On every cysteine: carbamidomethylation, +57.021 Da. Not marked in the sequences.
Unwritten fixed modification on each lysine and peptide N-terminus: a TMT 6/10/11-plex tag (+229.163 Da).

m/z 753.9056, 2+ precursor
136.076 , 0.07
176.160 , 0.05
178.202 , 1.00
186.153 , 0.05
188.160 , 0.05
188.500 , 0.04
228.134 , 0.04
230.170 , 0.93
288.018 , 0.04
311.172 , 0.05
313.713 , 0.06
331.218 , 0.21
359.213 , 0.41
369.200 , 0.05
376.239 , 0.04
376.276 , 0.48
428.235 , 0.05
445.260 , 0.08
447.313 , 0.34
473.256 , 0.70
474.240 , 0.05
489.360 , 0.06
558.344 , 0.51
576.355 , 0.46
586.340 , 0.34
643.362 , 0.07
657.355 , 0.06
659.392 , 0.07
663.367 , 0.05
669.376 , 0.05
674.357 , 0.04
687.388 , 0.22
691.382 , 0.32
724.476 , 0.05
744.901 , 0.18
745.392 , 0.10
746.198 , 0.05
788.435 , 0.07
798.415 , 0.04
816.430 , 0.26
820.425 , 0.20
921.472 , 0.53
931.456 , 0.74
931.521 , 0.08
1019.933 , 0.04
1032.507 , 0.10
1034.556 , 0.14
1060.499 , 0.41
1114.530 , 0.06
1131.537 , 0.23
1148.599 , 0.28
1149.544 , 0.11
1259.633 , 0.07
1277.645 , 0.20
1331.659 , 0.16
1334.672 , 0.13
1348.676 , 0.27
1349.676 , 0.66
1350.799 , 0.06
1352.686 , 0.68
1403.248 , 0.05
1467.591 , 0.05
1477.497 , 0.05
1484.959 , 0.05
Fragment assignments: 376.276 y1; 447.313 y2; 576.355 y3; 691.382 y4; 820.425 y5; 921.472 y6; 1034.556 y7; 1148.599 y8; 359.213 b1; 473.256 b2; 586.340 b3; 687.388 b4; 816.430 b5; 931.456 b6; 1060.499 b7; 1131.537 b8; 674.357 y4-NH3; 669.376 b4-H2O; 798.415 b5-H2O; 331.218 a1; 445.260 a2; 558.344 a3; 659.392 a4; 788.435 a5; 1032.507 a7; 744.901 p-H2O^2; 745.392 p-NH3^2; 228.134 int(NI); 230.170 tag ion
Top candidate: ENITEDEAK
Match confidence: 99%
Modifications: only the fixed ones
Calculated mass: 1505.7979 Da
Precursor mass error: -0.8 ppm
Bonds covered: 8 of 8
Protein match: BRO1 domain-containing protein BROX (Brox, Q8K2Q7)
Species: Mus musculus
Measured neutral mass: 1505.797 Da
Stretches of unproven order: none

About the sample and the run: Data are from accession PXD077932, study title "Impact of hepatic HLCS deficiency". Source species: Mus musculus. The sample: run type: fraction series; material: liver; genotype: Hlcs floxed; time: 24 h fasted; tmt mix: eGFP-injected control and iCre-injected Hlcs liver knockout; fraction: 4. Protease used: trypsin. Run on Orbitrap Fusion Lumos, fragmented with HCD.